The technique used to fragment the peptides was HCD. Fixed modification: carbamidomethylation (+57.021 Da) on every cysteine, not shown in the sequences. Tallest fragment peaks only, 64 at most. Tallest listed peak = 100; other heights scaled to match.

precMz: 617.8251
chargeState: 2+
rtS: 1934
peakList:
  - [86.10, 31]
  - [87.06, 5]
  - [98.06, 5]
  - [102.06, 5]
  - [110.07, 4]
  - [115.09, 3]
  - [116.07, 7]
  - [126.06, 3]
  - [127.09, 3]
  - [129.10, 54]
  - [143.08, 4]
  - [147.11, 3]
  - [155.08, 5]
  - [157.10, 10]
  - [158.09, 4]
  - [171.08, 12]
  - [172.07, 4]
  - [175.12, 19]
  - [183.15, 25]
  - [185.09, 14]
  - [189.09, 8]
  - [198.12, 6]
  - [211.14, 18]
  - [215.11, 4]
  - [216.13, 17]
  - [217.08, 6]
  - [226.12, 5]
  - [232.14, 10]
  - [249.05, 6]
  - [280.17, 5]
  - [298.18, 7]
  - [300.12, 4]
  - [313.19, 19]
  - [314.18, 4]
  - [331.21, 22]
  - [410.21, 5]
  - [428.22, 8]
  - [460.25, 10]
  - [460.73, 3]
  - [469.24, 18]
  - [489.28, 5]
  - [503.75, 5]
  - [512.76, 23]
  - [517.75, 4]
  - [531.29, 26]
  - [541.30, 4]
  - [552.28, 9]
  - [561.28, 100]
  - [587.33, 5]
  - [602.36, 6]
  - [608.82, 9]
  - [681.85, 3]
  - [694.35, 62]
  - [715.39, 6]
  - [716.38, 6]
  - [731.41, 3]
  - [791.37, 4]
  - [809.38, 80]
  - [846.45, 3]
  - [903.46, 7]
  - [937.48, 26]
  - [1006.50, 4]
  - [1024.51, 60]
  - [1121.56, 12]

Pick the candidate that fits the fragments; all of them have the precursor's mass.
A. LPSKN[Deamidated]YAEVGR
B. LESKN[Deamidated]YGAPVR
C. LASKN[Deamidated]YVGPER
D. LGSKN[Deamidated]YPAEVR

A
The counts of b and y ions that match are 16 for A, 3 for B, 3 for C and 3 for D.

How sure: confident
Fragment assignments: imm L/I at 86.10, imm E at 102.06, VG-28 internal at 129.10, VG internal at 157.10, y1-17 at 158.09, y1 at 175.12, a2 at 183.15, PS internal at 185.09, SK-18 internal at 198.12, b2 at 211.14, y2-17 at 215.11, SK internal at 216.13, y2 at 232.14, b3-18 at 280.17, b3 at 298.18, PSK internal at 313.19, y3-17 at 314.18, y3 at 331.21, PSKN[Deamidated] internal at 428.22, y4 at 460.25, y8-17^2+ at 460.73, y8^2+ at 469.24, y9-18^2+ at 503.75, y9^2+ at 512.76, y5 at 531.29, b5 at 541.30, y10-18^2+ at 552.28, y10^2+ at 561.28, prec-18^2+ at 608.82, y6 at 694.35, y7-18 at 791.37, y7 at 809.38, y8 at 937.48, y9-18 at 1006.50, y9 at 1024.51, y10 at 1121.56